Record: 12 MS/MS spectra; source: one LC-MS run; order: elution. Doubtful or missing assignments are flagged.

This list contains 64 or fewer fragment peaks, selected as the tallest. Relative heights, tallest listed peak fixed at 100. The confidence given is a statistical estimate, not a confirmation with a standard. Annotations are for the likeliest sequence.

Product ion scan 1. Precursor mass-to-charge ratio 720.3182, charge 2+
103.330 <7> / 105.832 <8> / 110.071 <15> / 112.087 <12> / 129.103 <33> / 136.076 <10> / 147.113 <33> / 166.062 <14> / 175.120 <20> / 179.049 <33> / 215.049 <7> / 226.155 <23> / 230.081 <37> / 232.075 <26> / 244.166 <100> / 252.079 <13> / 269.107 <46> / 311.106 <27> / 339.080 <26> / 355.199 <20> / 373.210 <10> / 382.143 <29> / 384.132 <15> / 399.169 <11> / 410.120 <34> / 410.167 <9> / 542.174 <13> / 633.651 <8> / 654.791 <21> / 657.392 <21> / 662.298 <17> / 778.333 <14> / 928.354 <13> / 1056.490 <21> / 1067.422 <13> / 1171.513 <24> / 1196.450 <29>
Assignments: 147.113 is y1+, 244.166 is y2+, 373.210 is y3+, 662.298 is y6+, 1056.490 is y9+, 1171.513 is y10+, 654.791 is y11++, 269.107 is b2+, 384.132 is b3+, 778.333 is b6+, 1067.422 is b9+, 1196.450 is b10+, 129.103 is y1-H2O+, 226.155 is y2-H2O+, 355.199 is y3-H2O+, 110.071 is Imm-H
First choice: MHDSH(+57.02)LSSDEPK [70%]

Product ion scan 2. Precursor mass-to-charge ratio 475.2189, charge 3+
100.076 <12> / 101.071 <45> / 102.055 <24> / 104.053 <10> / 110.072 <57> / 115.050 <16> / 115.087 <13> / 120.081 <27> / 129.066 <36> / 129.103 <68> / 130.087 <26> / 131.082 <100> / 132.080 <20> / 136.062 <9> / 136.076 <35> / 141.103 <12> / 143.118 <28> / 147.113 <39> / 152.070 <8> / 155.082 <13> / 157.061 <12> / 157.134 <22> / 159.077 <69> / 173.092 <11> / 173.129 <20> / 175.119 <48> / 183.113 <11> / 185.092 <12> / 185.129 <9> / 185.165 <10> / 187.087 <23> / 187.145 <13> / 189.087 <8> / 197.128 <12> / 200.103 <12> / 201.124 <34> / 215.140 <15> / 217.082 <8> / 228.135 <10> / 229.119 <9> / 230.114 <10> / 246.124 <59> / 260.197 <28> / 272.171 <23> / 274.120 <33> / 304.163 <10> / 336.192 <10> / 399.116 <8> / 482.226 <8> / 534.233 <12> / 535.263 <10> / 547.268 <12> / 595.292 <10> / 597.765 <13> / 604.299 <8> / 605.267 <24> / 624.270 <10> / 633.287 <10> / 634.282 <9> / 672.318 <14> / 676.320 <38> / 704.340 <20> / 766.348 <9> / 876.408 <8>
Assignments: 175.119 is y1+, 535.263 is y4+, 672.318 is y5+, 876.408 is y7+, 482.226 is y8++, 597.765 is y11++, 633.287 is y12++, 159.077 is b2+, 230.114 is b3+, 131.082 is a2+, 200.103 is int(AAG), 110.072 is Imm-H, 120.081 is Imm-F
First choice: SAAGSSSGFHSW(+15.99)AR [70%]

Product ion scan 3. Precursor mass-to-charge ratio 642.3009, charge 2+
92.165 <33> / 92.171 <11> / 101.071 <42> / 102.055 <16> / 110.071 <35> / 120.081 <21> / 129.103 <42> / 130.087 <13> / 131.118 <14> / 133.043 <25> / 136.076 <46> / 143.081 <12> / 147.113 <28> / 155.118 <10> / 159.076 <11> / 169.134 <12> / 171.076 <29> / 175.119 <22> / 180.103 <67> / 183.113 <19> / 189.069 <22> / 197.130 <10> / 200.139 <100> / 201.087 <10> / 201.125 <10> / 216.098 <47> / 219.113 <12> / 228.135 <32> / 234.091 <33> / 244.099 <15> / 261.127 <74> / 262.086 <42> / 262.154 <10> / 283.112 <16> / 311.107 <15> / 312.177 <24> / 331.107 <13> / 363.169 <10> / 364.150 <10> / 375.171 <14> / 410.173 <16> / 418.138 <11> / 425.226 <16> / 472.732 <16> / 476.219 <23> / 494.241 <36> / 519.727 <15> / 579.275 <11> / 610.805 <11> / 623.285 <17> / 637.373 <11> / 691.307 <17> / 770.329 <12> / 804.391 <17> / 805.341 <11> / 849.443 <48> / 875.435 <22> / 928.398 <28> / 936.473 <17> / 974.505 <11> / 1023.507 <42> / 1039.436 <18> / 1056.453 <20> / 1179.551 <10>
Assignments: 147.113 is y1+, 770.329 is y5+, 928.398 is y7+, 1056.453 is y8+, 228.135 is b2+, 129.103 is y1-H2O+, 130.087 is y1-NH3+, 623.285 is y4-H2O+, 1039.436 is y8-NH3+, 519.727 is y8-H2O++, 200.139 is a2+, 101.071 is Imm-Q, 102.055 is Imm-E, 136.076 is Imm-Y
First choice: NLQSAEEW(+15.99)YK [35%]

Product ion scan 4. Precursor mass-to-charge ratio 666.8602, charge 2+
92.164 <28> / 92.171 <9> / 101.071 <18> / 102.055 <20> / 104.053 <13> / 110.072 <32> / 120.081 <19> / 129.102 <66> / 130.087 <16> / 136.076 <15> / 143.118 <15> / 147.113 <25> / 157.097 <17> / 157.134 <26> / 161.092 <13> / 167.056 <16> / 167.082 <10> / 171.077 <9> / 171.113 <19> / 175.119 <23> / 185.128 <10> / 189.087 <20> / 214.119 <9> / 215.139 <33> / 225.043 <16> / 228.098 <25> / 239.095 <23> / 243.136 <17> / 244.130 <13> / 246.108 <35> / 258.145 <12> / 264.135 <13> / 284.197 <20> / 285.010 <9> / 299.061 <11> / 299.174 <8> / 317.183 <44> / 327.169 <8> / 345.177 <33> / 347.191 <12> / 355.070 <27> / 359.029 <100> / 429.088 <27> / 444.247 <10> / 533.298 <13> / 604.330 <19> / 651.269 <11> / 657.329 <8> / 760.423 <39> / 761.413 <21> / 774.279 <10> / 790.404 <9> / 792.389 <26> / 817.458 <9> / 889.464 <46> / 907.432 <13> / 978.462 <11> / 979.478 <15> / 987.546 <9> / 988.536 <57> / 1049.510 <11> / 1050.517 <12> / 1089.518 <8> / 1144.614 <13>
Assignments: 147.113 is y1+, 347.191 is y3+, 533.298 is y5+, 604.330 is y6+, 760.423 is y8+, 889.464 is y9+, 988.536 is y10+, 1144.614 is y12+, 189.087 is b2+, 246.108 is b3+, 345.177 is b4+, 444.247 is b5+, 129.102 is y1-H2O+, 130.087 is y1-NH3+, 258.145 is y2-H2O+, 171.077 is b2-H2O+, 228.098 is b3-H2O+, 327.169 is b4-H2O+, 161.092 is a2+, 317.183 is a4+, 244.130 is int(SGV), 102.055 is Imm-E
First choice: TSGVVQ(+0.98)GVASVAEK [99%]

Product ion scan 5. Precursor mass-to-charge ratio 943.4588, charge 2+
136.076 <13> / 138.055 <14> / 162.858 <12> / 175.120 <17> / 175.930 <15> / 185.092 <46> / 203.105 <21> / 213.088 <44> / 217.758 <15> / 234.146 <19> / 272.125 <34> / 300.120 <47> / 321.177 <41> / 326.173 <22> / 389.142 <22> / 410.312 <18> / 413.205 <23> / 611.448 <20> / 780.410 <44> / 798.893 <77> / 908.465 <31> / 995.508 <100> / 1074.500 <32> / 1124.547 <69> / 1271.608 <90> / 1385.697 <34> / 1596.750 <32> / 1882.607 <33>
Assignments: 234.146 is y2+, 321.177 is y3+, 780.410 is y8+, 908.465 is y9+, 995.508 is y10+, 1124.547 is y11+, 1271.608 is y12+, 1596.750 is y15+, 798.893 is y15++, 203.105 is b2+, 185.092 is b2-H2O+, 272.125 is b3-H2O+, 213.088 is int(PD), 300.120 is int(SPD), 326.173 is int(PDL), 413.205 is int(SPDL)
First choice: TTSPDLFESQSLTSASSK [99%]

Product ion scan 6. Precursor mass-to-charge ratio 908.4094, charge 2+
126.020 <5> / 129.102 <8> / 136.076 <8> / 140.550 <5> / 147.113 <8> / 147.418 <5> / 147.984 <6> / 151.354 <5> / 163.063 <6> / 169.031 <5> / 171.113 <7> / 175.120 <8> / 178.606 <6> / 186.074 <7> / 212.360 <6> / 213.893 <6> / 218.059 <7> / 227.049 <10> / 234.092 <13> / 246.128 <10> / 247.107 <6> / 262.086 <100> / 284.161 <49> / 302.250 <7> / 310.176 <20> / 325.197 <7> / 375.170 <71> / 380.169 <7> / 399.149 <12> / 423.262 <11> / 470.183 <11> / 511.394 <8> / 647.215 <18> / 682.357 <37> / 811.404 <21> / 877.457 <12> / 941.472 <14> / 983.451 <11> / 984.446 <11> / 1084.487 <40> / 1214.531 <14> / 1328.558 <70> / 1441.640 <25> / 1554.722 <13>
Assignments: 147.113 is y1+, 310.176 is y2+, 682.357 is y5+, 811.404 is y6+, 983.451 is y8+, 1084.487 is y9+, 1328.558 is y11+, 1441.640 is y12+, 1554.722 is y13+, 262.086 is b2+, 375.170 is b3+, 129.102 is y1-H2O+, 234.092 is a2+, 399.149 is int(GDEP), 136.076 is Imm-Y, 984.446 is y8+ isotope
First choice: TC(+57.02)LLN(+0.98)ETGDEPFQYK [50%]

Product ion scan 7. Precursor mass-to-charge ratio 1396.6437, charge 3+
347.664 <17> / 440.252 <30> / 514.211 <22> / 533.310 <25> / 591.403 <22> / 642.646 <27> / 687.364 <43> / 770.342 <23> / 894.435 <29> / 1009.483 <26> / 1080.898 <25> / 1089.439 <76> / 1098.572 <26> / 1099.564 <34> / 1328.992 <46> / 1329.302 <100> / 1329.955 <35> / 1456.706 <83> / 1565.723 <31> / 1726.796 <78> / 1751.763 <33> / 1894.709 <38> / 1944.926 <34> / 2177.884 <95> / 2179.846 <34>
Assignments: 1894.709 is y16+, 2177.884 is y19+, 1089.439 is y19++, 687.364 is b7+, 1098.572 is b10+, 1456.706 is b14+, 440.252 is int(PTLQ)
First choice: KVDGSLSPQWGTAEPTLQIPSVSFEDEGTYEC(+57.02)EAENSK picked at isotope +2 [50%] or KVDGSLSPQWGTAEPTLQ(+0.98)IPSVSFEDEGTYEC(+57.02)EAENSK picked at isotope +1 [10%]

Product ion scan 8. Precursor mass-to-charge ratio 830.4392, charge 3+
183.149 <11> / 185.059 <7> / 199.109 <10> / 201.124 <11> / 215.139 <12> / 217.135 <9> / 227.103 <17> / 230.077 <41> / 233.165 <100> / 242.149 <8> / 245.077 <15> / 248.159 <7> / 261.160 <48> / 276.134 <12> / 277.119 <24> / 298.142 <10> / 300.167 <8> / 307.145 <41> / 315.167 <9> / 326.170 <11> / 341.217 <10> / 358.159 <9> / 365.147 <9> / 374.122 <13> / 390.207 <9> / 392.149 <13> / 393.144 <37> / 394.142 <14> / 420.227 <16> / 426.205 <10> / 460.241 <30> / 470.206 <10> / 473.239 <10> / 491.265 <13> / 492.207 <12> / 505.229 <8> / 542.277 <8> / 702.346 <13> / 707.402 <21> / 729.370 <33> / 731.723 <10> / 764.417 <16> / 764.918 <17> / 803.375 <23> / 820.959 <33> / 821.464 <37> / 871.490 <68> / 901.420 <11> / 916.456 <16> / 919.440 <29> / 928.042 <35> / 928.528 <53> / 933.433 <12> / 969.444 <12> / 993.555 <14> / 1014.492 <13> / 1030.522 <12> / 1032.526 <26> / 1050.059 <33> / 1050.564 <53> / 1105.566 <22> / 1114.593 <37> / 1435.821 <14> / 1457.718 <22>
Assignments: 307.145 is y2+, 420.227 is y3+, 491.265 is y4+, 928.528 is y8+, 764.417 is y13++, 820.959 is y14++, 871.490 is y15++, 928.042 is y16++, 1050.059 is y18++, 1114.593 is y19++, 261.160 is b2+, 390.207 is b3+, 505.229 is b4+, 1105.566 is y19-H2O++, 233.165 is a2+, 215.139 is int(LT), 230.077 is int(DN), 242.149 is int(QL), 245.077 is int(ED), 277.119 is int(FE), 341.217 is int(QLV), 358.159 is int(DEL), 374.122 is int(EDE), 764.918 is y13++ isotope, 821.464 is y14++ isotope, 1050.564 is y18++ isotope
First choice: LFEDELTLDNLTRPQLVALC(+57.02)K picked at isotope +1 [85%]

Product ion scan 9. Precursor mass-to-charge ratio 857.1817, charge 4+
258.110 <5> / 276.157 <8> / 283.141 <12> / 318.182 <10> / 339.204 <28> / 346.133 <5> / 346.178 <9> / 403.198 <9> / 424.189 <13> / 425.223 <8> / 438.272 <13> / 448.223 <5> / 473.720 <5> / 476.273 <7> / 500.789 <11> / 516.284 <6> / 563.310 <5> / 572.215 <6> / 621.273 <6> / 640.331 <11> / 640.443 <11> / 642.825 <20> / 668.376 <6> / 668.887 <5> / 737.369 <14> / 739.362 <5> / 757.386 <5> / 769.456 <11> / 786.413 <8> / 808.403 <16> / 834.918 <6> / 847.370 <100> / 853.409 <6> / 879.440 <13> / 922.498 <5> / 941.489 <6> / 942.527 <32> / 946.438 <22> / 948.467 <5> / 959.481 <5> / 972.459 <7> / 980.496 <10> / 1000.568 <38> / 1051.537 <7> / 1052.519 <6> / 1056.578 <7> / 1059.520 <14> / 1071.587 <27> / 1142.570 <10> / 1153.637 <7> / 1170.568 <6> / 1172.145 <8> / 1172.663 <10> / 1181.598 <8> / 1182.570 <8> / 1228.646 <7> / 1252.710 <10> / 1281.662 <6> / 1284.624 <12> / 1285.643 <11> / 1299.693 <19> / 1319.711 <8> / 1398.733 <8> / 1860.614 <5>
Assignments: 276.157 is y2+, 621.273 is y5+, 847.370 is y7+, 424.189 is y7++, 946.438 is y8+, 473.720 is y8++, 1059.520 is y9+, 1284.624 is y11+, 642.825 is y11++, 448.223 is b5+, 1182.570 is b22++, 1170.568 is y10-NH3+, 283.141 is b4-H2O+, 339.204 is int(PQL), 425.223 is int(PMPV), 438.272 is int(VPQL)
First choice: AASAFFTYVSLNQEGKPMPVPQLVPETEDEK picked at isotope +3 [35%] or AASAFFTYVSLN(+0.98)QEGKPMPVPQLVPETEDEK picked at isotope +2 [20%]

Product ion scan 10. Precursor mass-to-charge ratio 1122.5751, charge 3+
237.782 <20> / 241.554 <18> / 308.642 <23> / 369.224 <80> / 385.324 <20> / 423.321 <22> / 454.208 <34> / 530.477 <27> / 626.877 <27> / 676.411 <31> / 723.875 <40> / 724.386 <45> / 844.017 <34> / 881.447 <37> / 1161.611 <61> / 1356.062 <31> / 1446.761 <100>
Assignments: 369.224 is y3+, 676.411 is y6+, 1161.611 is y11+, 1446.761 is y14+, 723.875 is y14++
First choice: LSYGAFTNQIFASTSTDLPTSPTSEAPPLPPR picked at isotope +2 [50%] or LSYGAFTN(+0.98)QIFASTSTDLPTSPTSEAPPLPPR picked at isotope +1 [5%]

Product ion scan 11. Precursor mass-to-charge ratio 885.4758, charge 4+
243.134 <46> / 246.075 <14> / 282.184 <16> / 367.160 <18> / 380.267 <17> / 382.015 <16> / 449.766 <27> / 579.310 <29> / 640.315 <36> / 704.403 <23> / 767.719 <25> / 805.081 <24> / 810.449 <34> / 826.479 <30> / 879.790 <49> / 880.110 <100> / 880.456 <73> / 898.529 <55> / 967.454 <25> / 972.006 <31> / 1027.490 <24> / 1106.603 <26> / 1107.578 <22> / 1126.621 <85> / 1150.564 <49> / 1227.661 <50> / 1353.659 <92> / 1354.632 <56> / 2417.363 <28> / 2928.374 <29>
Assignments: 898.529 is y8+, 449.766 is y8++, 1126.621 is y10+, 704.403 is y13++, 810.449 is b8+, 880.456 is parent-H2O++++, 282.184 is int(PLA), 367.160 is int(GDPP)
First choice: EAVRPSAVGEGQGDPPGDVLPTPLAPMPLAEVELK picked at isotope +2 [55%]

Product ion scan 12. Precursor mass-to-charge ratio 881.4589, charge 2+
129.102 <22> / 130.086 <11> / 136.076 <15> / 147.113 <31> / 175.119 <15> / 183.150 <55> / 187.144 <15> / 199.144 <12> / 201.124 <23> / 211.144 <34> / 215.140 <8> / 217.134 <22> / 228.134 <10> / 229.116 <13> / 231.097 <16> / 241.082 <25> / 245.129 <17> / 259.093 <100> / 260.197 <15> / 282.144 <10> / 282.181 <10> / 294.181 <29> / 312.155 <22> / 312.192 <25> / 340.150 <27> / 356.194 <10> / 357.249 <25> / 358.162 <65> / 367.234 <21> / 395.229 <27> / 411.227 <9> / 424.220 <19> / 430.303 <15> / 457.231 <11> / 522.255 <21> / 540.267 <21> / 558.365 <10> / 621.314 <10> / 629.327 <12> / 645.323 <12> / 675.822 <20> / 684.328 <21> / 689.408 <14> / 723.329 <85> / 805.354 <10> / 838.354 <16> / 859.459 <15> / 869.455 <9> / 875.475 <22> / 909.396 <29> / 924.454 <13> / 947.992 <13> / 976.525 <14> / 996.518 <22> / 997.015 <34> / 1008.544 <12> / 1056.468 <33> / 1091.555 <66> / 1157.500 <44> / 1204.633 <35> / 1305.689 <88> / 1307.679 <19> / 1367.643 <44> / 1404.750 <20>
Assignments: 147.113 is y1+, 260.197 is y2+, 430.303 is y4+, 558.365 is y5+, 689.408 is y6+, 875.475 is y7+, 976.525 is y8+, 1091.555 is y9+, 1204.633 is y10+, 1305.689 is y11+, 1404.750 is y12+, 259.093 is b2+, 358.162 is b3+, 457.231 is b4+, 129.102 is y1-H2O+, 130.086 is y1-NH3+, 241.082 is b2-H2O+, 340.150 is b3-H2O+, 540.267 is b5-H2O+, 231.097 is a2+
First choice: EEVVTIDTWMQGLLK [99%]

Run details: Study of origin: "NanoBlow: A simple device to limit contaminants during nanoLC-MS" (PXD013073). Sample origin: Mus musculus. The enzyme used for digestion was trypsin. MS2 spectra: HCD, acquired on Q Exactive.